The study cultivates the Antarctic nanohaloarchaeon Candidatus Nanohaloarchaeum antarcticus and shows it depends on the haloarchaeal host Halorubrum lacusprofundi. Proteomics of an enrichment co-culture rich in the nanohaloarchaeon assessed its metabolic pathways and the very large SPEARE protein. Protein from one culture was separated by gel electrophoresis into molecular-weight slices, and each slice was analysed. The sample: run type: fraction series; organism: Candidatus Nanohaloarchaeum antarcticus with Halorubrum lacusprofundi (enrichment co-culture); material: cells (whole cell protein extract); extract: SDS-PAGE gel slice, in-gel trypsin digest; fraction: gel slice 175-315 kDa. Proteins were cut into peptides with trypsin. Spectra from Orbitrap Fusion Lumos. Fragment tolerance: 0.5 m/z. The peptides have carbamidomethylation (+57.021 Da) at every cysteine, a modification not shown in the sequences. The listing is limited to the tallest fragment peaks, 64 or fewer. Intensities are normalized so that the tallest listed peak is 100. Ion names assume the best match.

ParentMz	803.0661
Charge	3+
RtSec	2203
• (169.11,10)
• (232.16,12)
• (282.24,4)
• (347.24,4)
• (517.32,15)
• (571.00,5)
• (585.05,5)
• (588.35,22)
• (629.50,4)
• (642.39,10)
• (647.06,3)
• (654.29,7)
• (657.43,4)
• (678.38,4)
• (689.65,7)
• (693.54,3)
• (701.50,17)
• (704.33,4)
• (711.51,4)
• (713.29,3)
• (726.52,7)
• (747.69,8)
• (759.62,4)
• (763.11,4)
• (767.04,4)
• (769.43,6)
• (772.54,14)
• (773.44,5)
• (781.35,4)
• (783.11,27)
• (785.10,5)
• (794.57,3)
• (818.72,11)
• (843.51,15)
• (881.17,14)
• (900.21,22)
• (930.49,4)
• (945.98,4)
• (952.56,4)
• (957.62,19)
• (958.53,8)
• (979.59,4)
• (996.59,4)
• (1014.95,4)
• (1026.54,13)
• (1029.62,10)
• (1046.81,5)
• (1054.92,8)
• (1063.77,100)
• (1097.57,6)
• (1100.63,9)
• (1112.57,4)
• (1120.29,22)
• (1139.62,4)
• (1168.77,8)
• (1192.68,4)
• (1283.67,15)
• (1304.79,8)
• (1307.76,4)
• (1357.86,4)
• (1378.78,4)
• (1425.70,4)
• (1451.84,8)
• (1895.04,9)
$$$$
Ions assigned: 232.16 [y2 +GR], 347.24 [y3 +N(deam)], 517.32 [y5 +GL], 588.35 [y6 +A], 701.50 [y7 +L], 843.51 [y9 +AA], 1029.62 [y11 +AD], 1100.63 [y12 +A], 1357.86 [y15 +AAD], 900.21 [y19++], 957.62 [y20++ +D], 1014.95 [y21++ +D], 1063.77 [y22++ +P], 1120.29 [y23++ +L], 1168.77 [y24++ +P], 169.11 [b2 +AP], 282.24 [b3 +L], 1192.68 [b12], 1307.76 [b13 +D], 654.29 [b13++], 1378.78 [b14 +A], 783.11 [b16++ +AD], 818.72 [b17++ +A], 945.98 [b20++ +ALA], 772.54 [y8 or y17++], 1054.92 [y22-H2O++ or y22-NH3++]
Interpretation: APLPDDVRADAADAADAALAGLN(deam)GR
Probability: 99%
Modified residues: deamidation on N23 | Monoisotopic mass: 2406.1775 Da | Bonds covered: 17 of 24 | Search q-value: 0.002